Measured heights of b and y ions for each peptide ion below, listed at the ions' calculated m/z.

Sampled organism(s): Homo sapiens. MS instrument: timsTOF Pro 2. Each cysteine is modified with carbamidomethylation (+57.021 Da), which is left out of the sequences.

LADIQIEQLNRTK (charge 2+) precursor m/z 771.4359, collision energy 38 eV
248.160; I=36 = y2
300.155; I=50 = b3
404.262; I=43 = y3
413.239; I=29 = b4
518.305; I=56 = y4
541.298; I=54 = b5
631.389; I=64 = y5
654.382; I=33 = b6
759.447; I=90 = y6
783.425; I=68 = b7
888.490; I=100 = y7
911.483; I=33 = b8
1001.574; I=33 = y8
1024.567; I=40 = b9
1129.632; I=42 = y9
1242.716; I=14 = y10

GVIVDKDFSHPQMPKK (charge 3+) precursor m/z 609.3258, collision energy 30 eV
270.181; I=58 = b3
364.710; I=64 = y6²⁺
369.250; I=21 = b4
372.261; I=26 = y3
433.239; I=39 = y7²⁺
484.277; I=18 = b5
503.301; I=30 = y4
549.783; I=49 = b10²⁺
550.289; I=38 = y9²⁺
598.309; I=27 = b11²⁺
607.803; I=34 = y10²⁺
631.360; I=20 = y5
662.338; I=28 = b12²⁺
671.850; I=57 = y11²⁺
727.398; I=27 = b7
727.858; I=28 = b13²⁺
728.412; I=49 = y6
729.364; I=48 = y12²⁺
776.385; I=43 = b14²⁺
778.898; I=73 = y13²⁺
835.440; I=100 = y14²⁺
840.432; I=43 = b15²⁺
865.471; I=25 = y7
952.503; I=17 = y8
961.499; I=64 = b9
1098.558; I=49 = b10
1099.572; I=13 = y9
1195.611; I=17 = b11
1214.599; I=16 = y10
1454.710; I=8 = b13

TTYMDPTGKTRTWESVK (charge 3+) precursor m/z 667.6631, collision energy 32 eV
366.166; I=20 = b3
567.817; I=33 = y9²⁺
612.233; I=18 = b5
646.852; I=21 = y11²⁺
695.378; I=35 = y12²⁺
749.383; I=16 = y6
752.891; I=43 = y13²⁺
810.334; I=20 = b7
818.412; I=44 = y14²⁺
834.888; I=21 = b14²⁺
899.943; I=100 = y15²⁺
927.938; I=3 = b16²⁺
950.467; I=40 = y16²⁺
1006.532; I=25 = y8
1134.627; I=20 = y9
1389.749; I=16 = y12

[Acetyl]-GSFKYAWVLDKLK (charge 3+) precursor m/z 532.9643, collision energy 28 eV
260.197; I=14 = y2
308.705; I=15 = y5²⁺
358.239; I=15 = y6²⁺
388.292; I=22 = y3
441.711; I=13 = b7²⁺
451.279; I=19 = y7²⁺
462.235; I=9 = b4
491.245; I=12 = b8²⁺
503.319; I=29 = y4
616.403; I=100 = y5
625.298; I=17 = b5
669.348; I=12 = b11²⁺
696.335; I=64 = b6
715.471; I=36 = y6
725.890; I=16 = b12²⁺
882.414; I=23 = b7
901.551; I=19 = y7
972.588; I=9 = y8
981.483; I=9 = b8
1209.594; I=4 = b10
1337.689; I=4 = b11

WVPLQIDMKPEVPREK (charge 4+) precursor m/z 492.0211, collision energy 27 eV
286.155; I=46 = b2
427.740; I=52 = y7²⁺
432.257; I=41 = y3
491.788; I=26 = y8²⁺
529.309; I=70 = y4
557.308; I=40 = y9²⁺
614.821; I=36 = y10²⁺
628.378; I=27 = y5
671.363; I=55 = y11²⁺
735.393; I=100 = y12²⁺
737.434; I=34 = b6
757.420; I=36 = y6
767.410; I=54 = b13²⁺
791.935; I=55 = y13²⁺
854.473; I=85 = y7
982.568; I=34 = y8
1228.635; I=23 = y10

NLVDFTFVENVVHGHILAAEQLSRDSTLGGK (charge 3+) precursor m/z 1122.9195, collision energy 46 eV
442.230; I=90 = b4
475.287; I=42 = y5
589.298; I=100 = b5
936.483; I=85 = b8
1179.568; I=60 = b10
1216.138; I=95 = y23²⁺
1377.705; I=77 = b12
1514.764; I=23 = b13
1570.312; I=68 = y29²⁺
1571.785; I=70 = b14

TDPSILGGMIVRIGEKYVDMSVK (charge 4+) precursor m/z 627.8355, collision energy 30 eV
464.254; I=36 = y4
514.251; I=51 = b5
620.840; I=51 = b12²⁺
627.335; I=46 = b6
634.831; I=60 = y11²⁺
678.349; I=53 = y6
741.378; I=46 = b8
762.416; I=100 = y13²⁺
770.414; I=32 = b15²⁺
818.958; I=39 = y14²⁺
841.412; I=42 = y7
884.478; I=68 = y15²⁺
941.500; I=24 = y17²⁺
969.507; I=20 = y8
998.042; I=31 = y18²⁺
1098.100; I=38 = y20²⁺

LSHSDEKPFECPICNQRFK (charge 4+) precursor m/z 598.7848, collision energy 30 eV
294.181; I=38 = y2
338.182; I=74 = b3
425.214; I=27 = b4
531.779; I=100 = y8²⁺
540.241; I=45 = b5
578.341; I=44 = y4
585.775; I=69 = b10²⁺
611.795; I=69 = y9²⁺
665.790; I=73 = b11²⁺
669.284; I=30 = b6
692.384; I=36 = y5
714.317; I=70 = b12²⁺
749.850; I=73 = y11²⁺
770.859; I=81 = b13²⁺
797.379; I=78 = b7
798.377; I=64 = y12²⁺
852.414; I=62 = y6
965.499; I=37 = y7
1062.551; I=46 = y8
1351.625; I=21 = y10

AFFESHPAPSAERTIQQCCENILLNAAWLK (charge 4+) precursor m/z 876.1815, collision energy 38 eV
260.197; I=45 = y2
366.181; I=30 = b3
446.276; I=39 = y3
464.784; I=40 = y8²⁺
495.224; I=33 = b4
517.313; I=41 = y4
521.326; I=35 = y9²⁺
571.767; I=30 = b11²⁺
588.350; I=24 = y5
702.393; I=58 = y6
714.339; I=23 = b13²⁺
719.315; I=17 = b6
764.863; I=33 = b14²⁺
815.477; I=100 = y7
821.405; I=95 = b15²⁺
885.434; I=33 = b16²⁺
887.405; I=26 = b8
928.561; I=60 = y8
949.463; I=69 = b17²⁺
1029.479; I=30 = b18²⁺
1041.646; I=22 = y9
1071.489; I=3 = b10
1109.494; I=37 = b19²⁺
1155.688; I=22 = y10
1174.015; I=37 = b20²⁺
1231.037; I=28 = b21²⁺
1284.731; I=20 = y11
1287.579; I=32 = b22²⁺
1392.202; I=15 = y24²⁺
1444.762; I=17 = y12
1528.721; I=44 = b14

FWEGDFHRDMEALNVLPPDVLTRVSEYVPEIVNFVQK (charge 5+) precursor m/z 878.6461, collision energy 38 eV
275.171; I=35 = y2
374.240; I=40 = y3
424.255; I=38 = y7²⁺
521.308; I=29 = y4
537.303; I=100 = y9²⁺
586.837; I=32 = y10²⁺
595.754; I=37 = b9²⁺
635.351; I=30 = y5
734.420; I=26 = y6
761.314; I=30 = b12²⁺
782.314; I=21 = b6
817.856; I=30 = b13²⁺
847.504; I=50 = y7
874.878; I=73 = b14²⁺
919.373; I=21 = b7
924.412; I=35 = b15²⁺
976.546; I=20 = y8
980.954; I=74 = b16²⁺
1011.057; I=32 = y17²⁺
1060.591; I=35 = y18²⁺
1073.599; I=28 = y9
1075.474; I=6 = b8
1135.520; I=21 = b19²⁺
1166.631; I=18 = y20²⁺
1185.055; I=29 = b20²⁺
1215.157; I=45 = y21²⁺
1463.221; I=32 = b25²⁺
1634.706; I=17 = b13